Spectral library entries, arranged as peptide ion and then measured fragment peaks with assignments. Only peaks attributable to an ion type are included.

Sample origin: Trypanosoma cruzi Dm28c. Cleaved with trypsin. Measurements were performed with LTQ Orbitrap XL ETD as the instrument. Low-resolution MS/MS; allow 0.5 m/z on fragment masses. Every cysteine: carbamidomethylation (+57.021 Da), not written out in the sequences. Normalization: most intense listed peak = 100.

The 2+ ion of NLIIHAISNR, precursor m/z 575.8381
[200.08,12] <a2>
[228.07,16] <b2>
[323.16,7] <b3-H2O>
[324.17,8] <b3-NH3>
[341.18,49] <b3>
[349.22,29] <y6++>
[376.15,17] <y3>
[405.65,10] <y7++>
[454.27,9] <b4>
[462.35,36] <y8++>
[489.27,28] <y4>
[490.27,10] <y4 M+1>
[542.22,8] <y5-H2O>
[591.34,10] <b5>
[662.35,14] <b6>
[680.30,6] <y6-NH3>
[697.34,100] <y6>
[698.31,31] <y6 M+1>
[775.39,10] <b7>
[810.39,85] <y7>
[811.40,28] <y7 M+1>
[923.44,26] <y8>
[924.44,13] <y8 M+1>
Conf.: almost certain, 99%

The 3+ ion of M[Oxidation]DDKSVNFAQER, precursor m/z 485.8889
[304.13,12] <y2>
[382.73,14] <y6++>
[432.17,77] <y3>
[433.17,20] <y3 M+1>
[503.22,100] <y4>
[504.19,28] <y4 M+1>
[512.97,14] <b9++>
[593.22,6] <b5>
[597.50,23] <y10++>
[650.29,50] <y5>
[651.27,18] <y5 M+1>
[655.02,18] <y11++>
[692.32,16] <b6>
[764.35,15] <y6>
[806.37,15] <b7>
[807.35,6] <b7 M+1>
Conf.: almost certain, 99%

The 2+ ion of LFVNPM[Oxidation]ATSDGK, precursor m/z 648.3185
[204.04,3] <y2>
[233.08,26] <a2>
[261.11,24] <b2>
[360.23,10] <b3>
[406.16,9] <y4>
[411.74,21] <y8++>
[474.26,12] <b4>
[490.23,12] <y5-NH3>
[507.24,9] <y5>
[518.41,8] <y10++>
[578.37,6] <y6>
[579.28,3] <y6 M+1>
[591.77,9] <y11++>
[701.30,4] <b6-NH3>
[718.44,3] <b6>
[725.22,4] <y7>
[789.50,3] <b7>
[822.34,100] <y8>
[823.35,33] <y8 M+1>
[872.42,4] <b8-H2O>
[890.41,4] <b8>
[936.38,52] <y9>
[937.41,21] <y9 M+1>
[1035.47,42] <y10>
[1036.47,13] <y10 M+1>
Conf.: almost certain, 99%